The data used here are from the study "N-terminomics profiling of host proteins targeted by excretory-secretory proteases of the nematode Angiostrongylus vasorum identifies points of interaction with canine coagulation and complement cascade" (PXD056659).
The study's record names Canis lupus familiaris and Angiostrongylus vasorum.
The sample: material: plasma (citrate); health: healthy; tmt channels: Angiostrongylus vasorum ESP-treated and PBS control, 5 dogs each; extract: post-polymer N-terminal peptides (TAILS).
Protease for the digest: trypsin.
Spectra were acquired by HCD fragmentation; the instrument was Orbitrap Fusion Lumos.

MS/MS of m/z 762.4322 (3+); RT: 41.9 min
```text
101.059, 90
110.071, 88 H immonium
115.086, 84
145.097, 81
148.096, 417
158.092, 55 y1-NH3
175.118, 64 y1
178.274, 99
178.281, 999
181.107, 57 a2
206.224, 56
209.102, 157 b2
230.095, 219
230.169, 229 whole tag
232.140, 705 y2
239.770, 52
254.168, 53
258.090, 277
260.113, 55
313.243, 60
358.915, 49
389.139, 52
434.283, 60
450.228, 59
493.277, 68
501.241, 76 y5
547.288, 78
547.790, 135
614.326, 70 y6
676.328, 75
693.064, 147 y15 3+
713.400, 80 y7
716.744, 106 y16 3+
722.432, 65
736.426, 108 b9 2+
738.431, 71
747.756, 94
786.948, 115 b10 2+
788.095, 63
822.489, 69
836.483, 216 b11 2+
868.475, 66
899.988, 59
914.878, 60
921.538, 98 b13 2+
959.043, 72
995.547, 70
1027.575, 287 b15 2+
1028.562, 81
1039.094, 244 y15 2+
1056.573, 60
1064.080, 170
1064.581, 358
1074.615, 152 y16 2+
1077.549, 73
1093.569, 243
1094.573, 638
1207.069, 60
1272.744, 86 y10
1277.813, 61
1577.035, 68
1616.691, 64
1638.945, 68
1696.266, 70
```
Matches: {"HAC[+57.0215]SK[+229.1629]TVTK[+229.1629]TVIGPDGR": "confident"}
Mods: carbamidomethylation on C3, a TMT 6/10/11-plex tag on K5 and a TMT 6/10/11-plex tag on K9
Calculated mass: 2284.2727 Da
Mass error: +0.9 ppm
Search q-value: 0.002
Neutral mass: 2284.275 Da